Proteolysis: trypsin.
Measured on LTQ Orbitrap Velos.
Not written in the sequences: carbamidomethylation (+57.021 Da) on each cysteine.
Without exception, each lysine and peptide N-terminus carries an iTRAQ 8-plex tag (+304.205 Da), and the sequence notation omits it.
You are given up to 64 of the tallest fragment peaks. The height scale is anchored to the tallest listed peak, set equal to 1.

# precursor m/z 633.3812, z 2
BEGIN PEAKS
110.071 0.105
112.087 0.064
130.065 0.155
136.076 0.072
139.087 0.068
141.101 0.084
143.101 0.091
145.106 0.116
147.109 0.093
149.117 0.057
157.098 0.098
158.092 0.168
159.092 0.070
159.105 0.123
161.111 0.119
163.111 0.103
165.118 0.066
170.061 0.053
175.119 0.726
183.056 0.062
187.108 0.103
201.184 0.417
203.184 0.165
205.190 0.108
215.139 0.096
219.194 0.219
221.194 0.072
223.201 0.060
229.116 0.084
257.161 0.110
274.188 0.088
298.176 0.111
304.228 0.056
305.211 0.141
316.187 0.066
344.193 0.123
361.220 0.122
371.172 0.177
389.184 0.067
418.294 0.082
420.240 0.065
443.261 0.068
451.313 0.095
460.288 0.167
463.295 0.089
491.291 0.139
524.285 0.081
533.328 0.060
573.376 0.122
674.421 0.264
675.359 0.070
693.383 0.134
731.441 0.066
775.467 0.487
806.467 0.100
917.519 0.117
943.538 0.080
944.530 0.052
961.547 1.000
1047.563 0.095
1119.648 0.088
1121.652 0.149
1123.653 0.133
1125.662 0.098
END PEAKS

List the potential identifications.
WTTLVSVR - 99%

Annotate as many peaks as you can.
112.09 [imm R-NH3]; 158.09 [y1-NH3]; 159.09 [imm W]; 175.12 [y1]; 257.16 [y2-NH3]; 274.19 [y2]; 298.18 [internal TTL-H2O]; 305.21 [cleaved tag]; 316.19 [internal TTL]; 344.19 [y3-NH3]; 361.22 [y3]; 443.26 [y4-NH3]; 460.29 [y4]; 463.30 [a1]; 491.29 [b1]; 573.38 [y5]; 674.42 [y6]; 693.38 [b3]; 775.47 [y7]; 806.47 [b4]

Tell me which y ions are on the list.
y1, y2, y3, y4, y5, y6 and y7.

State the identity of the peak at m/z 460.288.
Peak m/z 460.288 -> y4: the last 4 residues (VSVR), charge 1+.